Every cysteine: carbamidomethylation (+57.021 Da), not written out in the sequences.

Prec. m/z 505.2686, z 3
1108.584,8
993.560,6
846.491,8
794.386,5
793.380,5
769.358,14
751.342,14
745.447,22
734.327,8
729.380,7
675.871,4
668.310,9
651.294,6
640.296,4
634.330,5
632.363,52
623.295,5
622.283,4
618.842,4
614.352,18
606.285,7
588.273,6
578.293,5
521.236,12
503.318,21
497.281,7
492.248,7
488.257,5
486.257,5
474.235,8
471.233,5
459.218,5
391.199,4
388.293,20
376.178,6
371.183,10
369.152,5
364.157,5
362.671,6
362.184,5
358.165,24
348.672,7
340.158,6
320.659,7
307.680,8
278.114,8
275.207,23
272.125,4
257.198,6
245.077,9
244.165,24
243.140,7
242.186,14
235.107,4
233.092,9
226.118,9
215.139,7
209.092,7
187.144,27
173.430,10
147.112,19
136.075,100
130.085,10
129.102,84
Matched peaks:
m/z 147.112: y1 +K
m/z 275.207: y2 +K
m/z 388.293: y3 +L
m/z 503.318: y4 +D
m/z 632.363: y5 +E
m/z 745.447: y6 +I
m/z 846.491: y7 +T
m/z 993.560: y8 +F
m/z 497.281: y8^2
m/z 1108.584: y9 +D
m/z 618.842: y10^2 +K
m/z 675.871: y11^2 +N
m/z 278.114: b2 +YN
m/z 521.236: b4 +KD
m/z 668.310: b5 +F
m/z 769.358: b6 +T
m/z 129.102: y1-18
m/z 130.085: y1-17
m/z 257.198: y2-18
m/z 614.352: y5-18
m/z 307.680: y5-18^2
m/z 751.342: b6-18
m/z 376.178: b6-18^2
m/z 187.144: internal-TI-28
m/z 215.139: internal-TI
m/z 242.186: internal-LK
m/z 245.077: internal-ED
m/z 391.199: internal-KDF
m/z 486.257: internal-EDLK
m/z 492.248: internal-KDFT
m/z 136.075: immonium Y
Top hit: YNKDFTIEDLKK
Probability: 0.99
PTMs: none | Elemental formula: C69H108N16O22 | Theoretical neutral mass: 1512.7824 Da | Intensity explained: 70% | Cleavages seen: 11 of 11 | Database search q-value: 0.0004 | Protein: Serine/threonine protein kinase (HMPREF0397_2114, D5RFX9) | Residues: 338-349 | Species: Fusobacterium nucleatum | Precursor neutral mass: 1512.784 Da

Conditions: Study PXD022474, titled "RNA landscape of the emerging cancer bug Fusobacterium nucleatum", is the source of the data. Species of origin: Fusobacterium nucleatum subsp. nucleatum ATCC 23726. The digest was prepared with trypsin. Run on Orbitrap Fusion, fragmented with HCD.